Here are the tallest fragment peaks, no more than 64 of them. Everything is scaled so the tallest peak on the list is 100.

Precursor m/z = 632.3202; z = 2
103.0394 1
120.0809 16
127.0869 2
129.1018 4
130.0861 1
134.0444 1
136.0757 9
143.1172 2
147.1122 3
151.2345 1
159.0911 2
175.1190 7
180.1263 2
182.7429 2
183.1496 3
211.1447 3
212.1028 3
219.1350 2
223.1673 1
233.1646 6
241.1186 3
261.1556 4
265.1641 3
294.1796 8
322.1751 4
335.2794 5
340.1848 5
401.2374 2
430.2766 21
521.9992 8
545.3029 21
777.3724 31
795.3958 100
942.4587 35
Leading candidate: [Gln->pyro-Glu]-QPIFYSDIAAR
ID confidence: high
Modifications: cyclisation to pyroglutamate on the N-terminus
Formula: C59H86N14O17
Calculated monoisotopic mass: 1262.6295 Da
Explained intensity: 71%
Source protein: Uncharacterized protein (CHLRE_12g486050v5, A0A2K3D2E9)
Location: 51-61
Residues whose order the peaks leave open: Q1-I3, Y5-S6, I8-A10
What each peak is: [(120.0809, "imm. F"), (136.0757, "imm. Y"), (175.1190, "y1"), (183.1496, "PI-CO internal"), (211.1447, "PI internal"), (294.1796, "a3"), (322.1751, "b3"), (430.2766, "y4"), (545.3029, "y5"), (795.3958, "y7"), (942.4587, "y8")]

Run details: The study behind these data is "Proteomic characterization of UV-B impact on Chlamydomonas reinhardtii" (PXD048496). This sample is of Chlamydomonas reinhardtii origin. Recorded for this sample: material: cells, membrane-enriched pellet; treatment: UV-B; time: 16 h; medium: High Salt Medium. Proteins were subjected to digestion with trypsin. Recorded on Q Exactive HF.